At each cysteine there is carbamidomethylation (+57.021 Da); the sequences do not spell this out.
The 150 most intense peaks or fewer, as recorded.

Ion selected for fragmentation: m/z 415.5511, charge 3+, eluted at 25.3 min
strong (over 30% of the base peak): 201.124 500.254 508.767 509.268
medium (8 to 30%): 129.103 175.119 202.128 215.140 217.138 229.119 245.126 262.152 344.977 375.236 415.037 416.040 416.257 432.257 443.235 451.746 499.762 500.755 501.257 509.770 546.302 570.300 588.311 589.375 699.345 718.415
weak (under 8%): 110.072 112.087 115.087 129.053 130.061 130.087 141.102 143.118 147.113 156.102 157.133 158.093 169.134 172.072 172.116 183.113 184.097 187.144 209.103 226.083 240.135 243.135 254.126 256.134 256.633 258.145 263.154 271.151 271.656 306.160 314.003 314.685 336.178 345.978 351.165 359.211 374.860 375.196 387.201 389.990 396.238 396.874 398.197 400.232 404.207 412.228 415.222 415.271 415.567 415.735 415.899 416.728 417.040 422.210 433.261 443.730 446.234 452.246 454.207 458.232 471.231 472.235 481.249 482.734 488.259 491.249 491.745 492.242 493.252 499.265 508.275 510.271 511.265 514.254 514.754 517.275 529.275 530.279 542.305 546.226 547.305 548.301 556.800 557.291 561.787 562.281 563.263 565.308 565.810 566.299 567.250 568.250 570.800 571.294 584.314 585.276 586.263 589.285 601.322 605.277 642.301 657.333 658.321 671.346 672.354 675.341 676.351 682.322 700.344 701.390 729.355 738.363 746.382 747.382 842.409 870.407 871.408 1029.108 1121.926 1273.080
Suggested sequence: DLNRAENGLSR
Reliability: very strong, 99%
Modified residues: none
Formula: C49H85N19O19
Calculated mass: 1243.6269 Da
Intensity explained: 66%
From protein: Cyclic nucleotide-gated channel alpha-3 (CNGA3, Q16281)
Residues: 24-34
Residues whose order the peaks leave open: none
Ions assigned:
- 112.09: Imm-R-NH3
- 158.09: y1-NH3
- 172.07: int NG
- 175.12: y1
- 201.12: a2
- 202.13: a2 13C
- 229.12: b2
- 240.14: int GLS-H2O
- 245.13: y2-NH3
- 258.15: int GLS
- 262.15: y2
- 263.15: y2 13C
- 271.15: int NR
- 375.24: y3
- 432.26: y4
- 433.26: y4 13C
- 443.24: y8-NH3++
- 451.75: y8++
- 452.25: y8++ 13C
- 471.23: int NRAE
- 472.24: int NRAE 13C
- 481.25: b4-H2O
- 499.27: b4
- 499.76: y9-H2O++
- 500.25: y9-NH3++
- 500.76: y9-NH3++ 13C
- 501.26: y9-NH3++ 13C2
- 508.77: y9++
- 509.27: y9++ 13C
- 509.77: y9++ 13C2
- 510.27: y9++ 13C3
- 529.28: y5-NH3
- 530.28: y5-NH3 13C
- 542.31: a5
- 546.30: y5
- 547.31: y5 13C
- 556.80: y10-NH3++
- 565.31: y10++
- 565.81: y10++ 13C
- 570.30: b5
- 657.33: y6-H2O
- 658.32: y6-NH3
- 671.35: a6
- 672.35: a6 13C
- 675.34: y6
- 676.35: y6 13C
- 682.32: b6-NH3
- 699.35: b6
- 700.34: b6 13C
- 729.36: y7-NH3
- 746.38: y7
- 747.38: y7 13C
- 842.41: a8
- 870.41: b8

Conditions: Taxon: Homo sapiens. The peptides result from digestion with trypsin. Acquired with HCD fragmentation.